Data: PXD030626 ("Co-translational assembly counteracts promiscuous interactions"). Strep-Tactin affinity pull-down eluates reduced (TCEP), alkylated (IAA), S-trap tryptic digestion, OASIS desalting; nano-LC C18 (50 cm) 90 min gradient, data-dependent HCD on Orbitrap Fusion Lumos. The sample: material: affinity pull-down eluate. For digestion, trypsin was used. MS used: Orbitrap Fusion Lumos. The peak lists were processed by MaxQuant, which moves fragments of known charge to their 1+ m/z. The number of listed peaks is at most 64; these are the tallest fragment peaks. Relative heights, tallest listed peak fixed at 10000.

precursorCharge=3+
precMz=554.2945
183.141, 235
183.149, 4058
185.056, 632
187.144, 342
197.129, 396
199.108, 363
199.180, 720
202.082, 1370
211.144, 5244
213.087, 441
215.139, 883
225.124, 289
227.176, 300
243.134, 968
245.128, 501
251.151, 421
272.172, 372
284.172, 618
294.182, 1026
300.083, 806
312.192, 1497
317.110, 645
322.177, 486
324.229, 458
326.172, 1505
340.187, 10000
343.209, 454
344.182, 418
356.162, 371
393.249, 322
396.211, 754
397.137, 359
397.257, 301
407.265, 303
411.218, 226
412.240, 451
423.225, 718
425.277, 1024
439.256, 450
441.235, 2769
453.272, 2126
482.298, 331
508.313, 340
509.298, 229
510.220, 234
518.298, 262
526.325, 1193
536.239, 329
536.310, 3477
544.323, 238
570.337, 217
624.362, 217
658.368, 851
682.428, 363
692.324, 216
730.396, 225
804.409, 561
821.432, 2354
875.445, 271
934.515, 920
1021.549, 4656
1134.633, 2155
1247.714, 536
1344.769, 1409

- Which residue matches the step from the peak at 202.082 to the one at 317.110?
  gap=115.028; residue=aspartate (D); residue mass=115.027

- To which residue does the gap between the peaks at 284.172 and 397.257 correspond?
  The difference is 113.085, which corresponds to leucine or isoleucine (L/I), residue mass 113.084.

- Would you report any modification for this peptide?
  No, nothing to report.

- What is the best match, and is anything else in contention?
  SNDPLLSLYNFLHK
Match confidence: almost certain, 99%

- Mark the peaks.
  185.056: b2-NH3
202.082: b2
284.172: y2
300.083: b3-NH3
317.110: b3
324.229: internal PLL
326.172: internal DPL
397.137: b4-NH3
397.257: y3
411.218: y6 2+
439.256: internal DPLL
510.220: b5-NH3
544.323: y4
624.362: y10 2+
658.368: y5
730.396: y12 2+
804.409: y6-NH3
821.432: y6
934.515: y7
1021.549: y8
1134.633: y9
1247.714: y10
1344.769: y11

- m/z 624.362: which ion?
  m/z 624.362 = y10 2+; the last 10 residues (LLSLYNFLHK), charge 2+.